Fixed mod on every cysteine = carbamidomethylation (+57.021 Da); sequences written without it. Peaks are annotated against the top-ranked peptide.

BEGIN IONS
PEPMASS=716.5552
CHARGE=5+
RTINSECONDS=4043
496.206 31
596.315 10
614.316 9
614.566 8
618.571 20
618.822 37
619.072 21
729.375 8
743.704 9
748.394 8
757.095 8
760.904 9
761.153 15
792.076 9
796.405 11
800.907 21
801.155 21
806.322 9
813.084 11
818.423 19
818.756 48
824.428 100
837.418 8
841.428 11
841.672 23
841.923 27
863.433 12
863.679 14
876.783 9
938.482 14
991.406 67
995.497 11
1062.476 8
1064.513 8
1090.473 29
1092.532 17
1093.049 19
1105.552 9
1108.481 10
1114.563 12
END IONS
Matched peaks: y5 (596.315) | y11++ (618.822) | y19+++ (748.394) | y20+++ +M (792.076) | y21+++ +P (824.428) | b9 (1108.481) | b6-H2O (806.322) | b8-H2O (991.406) | b8-H2O++ (496.206) | b9-H2O (1090.473)
Ranked matches:
#1 ESYCQRQGVPMNSLRFLFEGQRIADNHTPK, probability 0.60
Neutral mass: 3577.740 Da

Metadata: organism=Homo sapiens. Enzyme used for proteolysis: trypsin. The method of fragmentation was HCD.